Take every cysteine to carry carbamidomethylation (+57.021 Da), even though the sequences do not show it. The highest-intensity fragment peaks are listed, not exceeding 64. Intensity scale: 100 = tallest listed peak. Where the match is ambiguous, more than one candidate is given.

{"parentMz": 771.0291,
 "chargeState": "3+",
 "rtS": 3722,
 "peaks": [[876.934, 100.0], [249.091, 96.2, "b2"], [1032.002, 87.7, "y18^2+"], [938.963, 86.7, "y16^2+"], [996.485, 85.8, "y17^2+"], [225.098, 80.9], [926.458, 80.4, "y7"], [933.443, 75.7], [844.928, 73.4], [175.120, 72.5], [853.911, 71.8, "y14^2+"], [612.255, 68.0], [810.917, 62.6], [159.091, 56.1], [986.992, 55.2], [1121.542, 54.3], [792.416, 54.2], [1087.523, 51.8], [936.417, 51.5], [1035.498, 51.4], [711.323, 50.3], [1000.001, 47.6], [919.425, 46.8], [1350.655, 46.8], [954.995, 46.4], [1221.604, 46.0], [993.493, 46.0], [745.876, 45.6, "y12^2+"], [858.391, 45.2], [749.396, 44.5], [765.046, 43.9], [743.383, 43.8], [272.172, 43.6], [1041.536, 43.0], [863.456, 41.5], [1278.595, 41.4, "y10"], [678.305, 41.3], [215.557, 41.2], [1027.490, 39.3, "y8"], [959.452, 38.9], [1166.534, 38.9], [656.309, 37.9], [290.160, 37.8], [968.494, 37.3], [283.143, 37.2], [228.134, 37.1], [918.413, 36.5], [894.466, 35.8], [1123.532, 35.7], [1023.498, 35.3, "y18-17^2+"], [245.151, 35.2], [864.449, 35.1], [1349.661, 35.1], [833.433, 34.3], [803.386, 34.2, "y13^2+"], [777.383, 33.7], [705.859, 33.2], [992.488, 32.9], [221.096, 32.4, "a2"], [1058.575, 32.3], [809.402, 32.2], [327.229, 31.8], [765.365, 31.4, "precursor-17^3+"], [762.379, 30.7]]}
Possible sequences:
1) M[+15.9949]TADGLTDLVNHTTMFRDEK	probable
Modified residues: oxidation on M1; Elemental formula: C96H155N27O35S2; Precursor mass error: +1.5 ppm; Matched intensity: 25%; Bond coverage: 9 of 19; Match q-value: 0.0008; Protein: Eukaryotic translation initiation factor 3 30 kDa subunit (Esi_0403_0019, D7G0I5); Order taken from the database: M1-T2, G5-L6, L9-V10, N11-H12, T14-K20

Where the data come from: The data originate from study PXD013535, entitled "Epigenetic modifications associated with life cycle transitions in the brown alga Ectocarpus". Sample: Ectocarpus siliculosus. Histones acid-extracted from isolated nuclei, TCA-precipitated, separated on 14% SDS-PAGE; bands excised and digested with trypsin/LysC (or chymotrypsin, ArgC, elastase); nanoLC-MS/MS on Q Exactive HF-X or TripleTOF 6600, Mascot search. Proteins were cut into peptides with trypsin. Instrument used: Q Exactive HF-X. Fragmentation used: HCD.